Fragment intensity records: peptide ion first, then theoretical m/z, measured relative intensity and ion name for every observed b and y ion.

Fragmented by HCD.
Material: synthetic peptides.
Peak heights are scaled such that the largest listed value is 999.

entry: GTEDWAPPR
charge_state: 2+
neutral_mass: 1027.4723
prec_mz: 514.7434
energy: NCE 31
mzs: [159.076,175.119,272.172,288.119,313.674,369.224,403.146,440.262,589.225,626.341,660.262,741.368,870.410]
intensities: [130,140,70,20,20,999,80,699,40,410,40,340,160]
label: ["b2+","y1+","y2+","b3+","y5++","y3+","b4+","y4+","b5+","y5+","b6+","y6+","y7+"]

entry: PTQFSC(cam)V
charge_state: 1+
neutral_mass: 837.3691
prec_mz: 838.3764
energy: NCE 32
mzs: [199.108,278.117,327.166,365.149,474.235,512.217,561.267,640.276,721.297,741.324]
intensities: [166,333,999,166,404,95,166,59,48,59]
label: ["b2+","y2+","b3+","y3+","b4+","y4+","b5+","y5+","b6+","y6+"]

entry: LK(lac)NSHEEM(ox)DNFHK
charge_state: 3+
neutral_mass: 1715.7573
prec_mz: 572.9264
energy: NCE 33
mzs: [147.113,258.145,284.172,314.207,391.196,702.286,802.344,1065.431,1403.564]
intensities: [970,544,664,641,576,999,795,493,515]
label: ["y1+","b4++","y2+","b2+","b6++","y11++","y12++","y8+","y11+"]

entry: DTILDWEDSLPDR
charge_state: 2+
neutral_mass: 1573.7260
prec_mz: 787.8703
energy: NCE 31
mzs: [175.119,217.082,290.146,330.166,387.199,443.250,500.283,509.235,558.277,587.315,702.342,744.356,831.384,873.399,1017.464,1132.491,1245.575,1358.659]
intensities: [200,250,20,340,599,90,110,20,70,370,350,40,500,20,699,999,629,50]
label: ["y1+","b2+","y2+","b3+","y3+","b4+","y4+","y8++","b5+","y5+","y6+","b6+","y7+","b7+","y8+","y9+","y10+","y11+"]

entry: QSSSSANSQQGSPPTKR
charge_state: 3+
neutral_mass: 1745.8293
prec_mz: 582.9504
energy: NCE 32
mzs: [175.119,216.098,251.161,299.687,303.130,303.214,343.203,371.714,404.262,435.743,499.773,501.314,543.289,548.231,598.367,600.310,635.829,662.274,679.345,685.399,722.861,742.421,766.377,809.893,870.479,877.365,998.538,1085.570,1199.613]
intensities: [130,190,20,360,20,20,50,80,20,100,60,190,280,40,999,490,539,40,609,200,320,799,430,270,480,20,70,60,20]
label: ["y1+","b2+","y4++","y5++","b3+","y2+","y6++","y7++","y3+","y8++","y9++","y4+","y10++","b6+","y5+","y11++","y12++","b7+","y13++","y6+","y14++","y7+","y15++","y16++","y8+","b9+","y9+","y10+","y11+"]

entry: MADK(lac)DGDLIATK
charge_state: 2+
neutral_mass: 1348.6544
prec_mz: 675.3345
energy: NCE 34
mzs: [147.113,203.085,248.160,318.112,319.198,432.282,516.782,518.228,545.366,574.296,633.255,717.414,805.303,832.441,918.387,1032.557,1147.584,1218.621]
intensities: [352,455,438,185,904,309,115,48,222,71,49,629,67,999,69,330,455,285]
label: ["y1+","b2+","y2+","b3+","y3+","y4+","y9++","b4+","y5+","y10++","b5+","y7+","b7+","y8+","b8+","y9+","y10+","y11+"]

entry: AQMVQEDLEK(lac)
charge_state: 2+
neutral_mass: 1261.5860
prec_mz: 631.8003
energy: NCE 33
mzs: [200.103,331.143,348.177,461.261,576.288,705.330,833.389,932.457,1063.498]
intensities: [999,227,122,149,134,211,370,421,742]
label: ["b2+","b3+","y2+","y3+","y4+","y5+","y6+","y7+","y8+"]

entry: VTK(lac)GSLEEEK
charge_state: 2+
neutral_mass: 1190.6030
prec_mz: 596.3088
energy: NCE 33
mzs: [147.113,201.123,276.155,401.239,405.198,458.261,496.251,534.241,546.775,647.325,734.357,791.378,991.494,1092.542]
intensities: [94,133,127,19,84,18,249,109,231,73,140,999,565,181]
label: ["y1+","b2+","y2+","b3+","y3+","b4+","y8++","y4+","y9++","y5+","y6+","y7+","y8+","y9+"]